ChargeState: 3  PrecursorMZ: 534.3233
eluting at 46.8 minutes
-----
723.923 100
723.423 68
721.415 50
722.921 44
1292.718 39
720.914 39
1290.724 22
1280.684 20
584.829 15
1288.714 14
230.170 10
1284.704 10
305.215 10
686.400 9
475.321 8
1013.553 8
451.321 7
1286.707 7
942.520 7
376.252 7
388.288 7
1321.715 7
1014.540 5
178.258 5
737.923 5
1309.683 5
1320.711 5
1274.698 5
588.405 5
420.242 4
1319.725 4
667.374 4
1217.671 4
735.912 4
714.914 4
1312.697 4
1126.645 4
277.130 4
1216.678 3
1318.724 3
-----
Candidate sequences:
- (+304.21)-AVIAPSGVEK(+304.21) with a sodium ion in place of a proton (+21.982 Da); the site is not settled [toss-up]
Interpreted peaks:
ion	m/z
tag ion	305.215
b2+	475.321
y7+	1013.553
y1+	451.321
y6+	942.520
b1+	376.252
b3+	588.405
y8+	1126.645

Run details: Derived from Mus musculus. Recorded for this sample: material: heart. Digestion enzyme: trypsin. Fragmentation was carried out by HCD, with Orbitrap Fusion Lumos as the instrument.